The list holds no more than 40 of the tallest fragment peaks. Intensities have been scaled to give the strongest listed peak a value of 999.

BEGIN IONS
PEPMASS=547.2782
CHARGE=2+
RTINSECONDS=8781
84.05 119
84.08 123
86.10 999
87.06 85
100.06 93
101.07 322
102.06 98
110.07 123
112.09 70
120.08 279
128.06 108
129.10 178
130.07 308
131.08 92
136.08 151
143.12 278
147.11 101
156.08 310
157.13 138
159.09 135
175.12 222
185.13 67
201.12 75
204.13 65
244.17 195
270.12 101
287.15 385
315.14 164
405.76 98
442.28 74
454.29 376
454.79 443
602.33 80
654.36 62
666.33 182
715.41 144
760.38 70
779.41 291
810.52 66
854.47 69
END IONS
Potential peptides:
1. [Carbamidomethyl]-AWLFM[Oxidation]GAPK | 55%
Neutral mass: 1092.542 Da
Ion assignments: 147.11 is y_1 +K, 244.17 is y_2 +P, 666.33 is y_6, 779.41 is y_7 +L, 315.14 is b_2 +[Carbamidomethyl]-AW, 129.10 is y_1-H2O, 602.33 is y_6-CH4SO, 715.41 is y_7-CH4SO, 101.07 is a_1, 287.15 is a_2, 84.08 is K-NH3 immonium, 86.10 is L/I immonium, 120.08 is F immonium, 159.09 is W immonium

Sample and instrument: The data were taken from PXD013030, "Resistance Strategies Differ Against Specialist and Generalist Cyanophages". Conditions of this sample: organism: Synechococcus; treatment: cyanophage infection. Enzymatic digestion was performed using trypsin. Acquisition details: instrument Q Exactive, fragmentation HCD.